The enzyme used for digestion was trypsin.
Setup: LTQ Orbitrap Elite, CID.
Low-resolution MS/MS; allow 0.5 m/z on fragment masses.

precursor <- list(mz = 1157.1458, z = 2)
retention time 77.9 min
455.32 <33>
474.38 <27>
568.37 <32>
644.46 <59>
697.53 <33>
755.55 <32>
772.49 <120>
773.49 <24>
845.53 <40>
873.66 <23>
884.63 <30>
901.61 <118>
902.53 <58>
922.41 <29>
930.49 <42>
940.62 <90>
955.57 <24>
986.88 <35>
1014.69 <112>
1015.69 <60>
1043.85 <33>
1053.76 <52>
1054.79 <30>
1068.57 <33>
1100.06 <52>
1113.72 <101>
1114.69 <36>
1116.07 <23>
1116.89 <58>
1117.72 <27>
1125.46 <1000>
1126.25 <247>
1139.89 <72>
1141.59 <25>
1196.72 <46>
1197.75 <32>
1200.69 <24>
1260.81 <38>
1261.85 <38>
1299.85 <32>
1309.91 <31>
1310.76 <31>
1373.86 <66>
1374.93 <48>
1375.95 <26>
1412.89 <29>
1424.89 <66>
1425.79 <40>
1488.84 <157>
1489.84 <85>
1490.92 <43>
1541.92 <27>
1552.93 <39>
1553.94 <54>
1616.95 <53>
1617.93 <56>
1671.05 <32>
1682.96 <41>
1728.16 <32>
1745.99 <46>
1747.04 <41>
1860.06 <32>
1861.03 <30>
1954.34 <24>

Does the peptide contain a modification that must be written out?
Yes, it bears oxidation on M10.

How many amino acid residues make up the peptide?
The peptide is 20 residues long.

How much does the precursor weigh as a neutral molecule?
2312.277 Da, found by subtracting 1.00728 from the m/z and multiplying the difference by 2.

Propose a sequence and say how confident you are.
DIILLEKDLM[Oxidation]VLEQGIIEGR 99%

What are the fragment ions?
474.38: y4
644.46: y6 +GI
772.49: y7 +Q
901.61: y8 +E
1014.69: y9 +L
1113.72: y10 +V
1260.81: y11 +M[Oxidation]
1373.86: y12 +L
1488.84: y13 +D
1616.95: y14 +K
1745.99: y15 +E
873.66: y15++
455.32: b4
568.37: b5 +L
697.53: b6 +E
940.62: b8 +KD
1053.76: b9 +L
1200.69: b10 +M[Oxidation]
1299.85: b11 +V
1412.89: b12 +L
1541.92: b13 +E
755.55: y7-NH3
773.49: y7 13C
902.53: y8 13C
1015.69: y9 13C
1054.79: b9 13C
1114.69: y10 13C
1374.93: y12 13C
1489.84: y13 13C
1617.93: y14 13C
1747.04: y15 13C

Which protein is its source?
Magnesium-transporting ATPase, P-type 1 (mgtA_1, A0AAX3GZ15), residues 669 to 688; the same sequence is also encoded elsewhere (other genes: 1).